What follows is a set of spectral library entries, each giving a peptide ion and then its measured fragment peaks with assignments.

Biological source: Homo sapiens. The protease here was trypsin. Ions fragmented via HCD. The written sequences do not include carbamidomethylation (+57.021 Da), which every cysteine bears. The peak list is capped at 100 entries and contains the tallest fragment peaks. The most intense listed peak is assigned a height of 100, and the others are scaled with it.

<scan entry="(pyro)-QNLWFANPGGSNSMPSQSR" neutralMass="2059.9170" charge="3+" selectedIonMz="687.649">
<mz>120.081 130.065 132.081 155.082 159.092 175.121 185.166 187.087 191.119 212.104 213.161 219.113 226.082 239.371 251.180 255.169 267.829 281.126 287.652 288.157 294.954 297.731 300.173 302.436 306.162 311.173 315.040 334.156 339.168 346.960 361.031 376.151 413.184 413.281 432.090 474.254 477.245 480.230 481.744 482.198 483.186 497.254 500.213 507.223 525.249 539.789 540.929 555.254 557.277 574.204 574.296 585.258 593.770 595.236 602.774 614.255 631.258 659.796 672.317 705.332 750.406 760.346 792.376 798.314 824.227 832.355 906.416 962.483 1046.379 1049.513 1050.490 1107.492 1162.571 1204.547 1578.764</mz>
<int>3 1 1 1 44 2 4 2 2 3 9 2 1 1 1 1 1 2 13 2 2 2 2 1 2 7 2 2 10 2 2 2 5 2 2 3 7 3 11 2 2 15 8 2 48 2 2 2 2 3 100 3 9 2 52 3 2 3 9 18 2 2 14 2 2 2 7 20 2 13 9 9 4 14 2</int>
<annotation>"imm. F" "" "" "int PG" "imm. W" "y1" "" "" "int FA-CO" "int NP" "" "int FA" "b2" "" "" "" "" "" "y5^2" "" "" "" "int LW" "" "int WF-CO" "a3" "" "int WF" "b3" "" "" "" "" "" "" "" "y4" "" "" "" "" "a4" "int PGGSNS" "" "b4" "" "" "" "y5-NH3" "" "y5" "" "y12-H2O^2" "" "y12^2" "" "" "y13^2" "b5" "y6" "" "y15-NH3^2" "y7" "" "" "" "y8" "" "" "" "b10-H2O" "y11" "" "y12" ""</annotation>
</scan>
Probability correct: 99%

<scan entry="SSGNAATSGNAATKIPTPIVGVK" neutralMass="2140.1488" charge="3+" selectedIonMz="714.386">
<mz>102.055 120.081 127.050 129.066 129.102 130.086 136.076 147.076 147.112 157.060 171.113 172.071 173.092 175.071 183.149 186.087 199.108 199.181 201.087 201.122 211.144 214.082 229.117 230.149 240.098 243.109 246.180 259.104 269.124 285.119 297.119 301.114 303.202 328.125 329.108 330.142 342.203 346.135 354.139 356.157 364.125 367.235 372.150 382.134 384.151 399.162 400.144 402.270 409.244 417.171 425.178 431.187 435.162 443.188 453.171 466.302 467.187 470.197 471.182 481.769 484.216 485.204 502.223 508.309 612.406 654.393 664.402 733.441 740.367 742.380 743.404 776.953 792.499 802.395 810.507 818.475 818.970 827.478 844.456 853.990 854.490 856.450 862.997 871.483 889.511 897.479 898.517 915.491 923.590 944.531 955.548 956.034 962.526 976.044 984.050 984.551 986.526 1051.684 1152.731 1223.772</mz>
<int>5 3 5 9 29 5 4 17 9 8 4 12 3 19 4 5 3 5 3 4 4 12 5 7 4 11 4 8 6 3 3 9 14 5 10 5 8 11 6 4 5 3 10 9 3 6 14 11 3 16 5 4 3 6 6 3 4 4 8 4 4 4 6 4 23 8 4 10 21 3 6 21 4 3 100 3 5 54 9 7 9 7 45 4 4 4 19 11 24 21 4 3 5 3 5 8 5 10 13 10</int>
<annotation>"" "" "" "" "y1-H2O" "y1-NH3" "" "a2" "y1" "b2-H2O" "int PT-CO" "int GN" "int AT" "b2" "int IP-CO" "int NA" "int PT" "" "" "" "int IP" "b3-H2O" "" "int TK" "" "int GNA" "y2" "int SGN" "" "" "" "" "y3" "b4-H2O" "b4-NH3" "int SGNA" "" "b4" "" "" "" "int PIVG" "" "" "" "b5-H2O" "b5-NH3" "y4" "int IPTP" "b5" "" "" "" "" "" "int PIVGV" "" "b6-H2O" "b6-NH3" "" "" "" "" "int PTPIV" "y6" "" "" "y15^2" "" "" "" "y16^2" "y8-H2O" "" "y8" "y17-H2O^2" "y17-NH3^2" "y17^2" "" "y18-H2O^2" "y18-NH3^2" "" "y18^2" "" "y19-H2O^2" "" "y19^2" "" "y9" "" "" "" "" "" "y21^2" "y21^2 M+1" "" "y10" "y11" "y12"</annotation>
</scan>
Probability correct: 99%

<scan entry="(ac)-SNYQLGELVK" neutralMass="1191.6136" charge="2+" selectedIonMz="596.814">
<mz>101.071 101.503 102.054 109.941 110.071 114.956 120.081 120.900 128.107 129.066 129.102 130.086 136.075 139.050 147.113 157.060 171.113 173.129 181.097 185.091 185.165 187.072 187.144 198.087 199.072 199.108 201.123 203.946 215.140 216.098 217.081 219.390 225.326 226.082 227.067 227.104 229.118 243.133 244.093 246.180 248.617 260.198 266.194 292.129 300.155 344.123 359.266 377.894 389.147 406.176 407.160 408.218 413.240 489.064 500.183 517.207 518.198 544.301 545.329 546.340 566.804 643.596 658.413 659.425 682.474 763.384 768.478 769.454 786.473 787.502 820.032 848.664 882.956 949.536 950.572 996.250 1042.871 1046.549 1162.158</mz>
<int>19 8 52 8 43 7 45 8 23 18 46 42 66 19 90 41 11 21 16 9 14 22 17 44 19 18 48 8 9 17 11 10 9 84 29 14 11 14 79 43 8 25 9 11 35 50 18 9 39 14 31 9 12 10 16 9 16 11 100 19 10 15 100 23 13 15 10 49 53 22 9 9 9 68 35 10 14 21 10</int>
<annotation>"imm. Q" "" "a1" "" "" "" "" "" "" "" "y1-H2O" "y1-NH3" "imm. Y" "" "y1" "" "int LG" "" "" "" "" "int GE" "" "" "" "" "" "" "int EL-CO" "a2" "" "" "" "b2-H2O" "b2-NH3" "" "" "int EL" "b2" "y2" "" "" "" "int YQ" "int LGE" "" "y3" "" "b3-H2O" "" "b3" "" "int LGEL" "" "" "b4-H2O" "" "" "y5" "" "" "" "y6" "" "" "" "" "" "y7" "" "" "" "" "y8" "" "" "" "y9-NH3" ""</annotation>
</scan>
Probability correct: 99%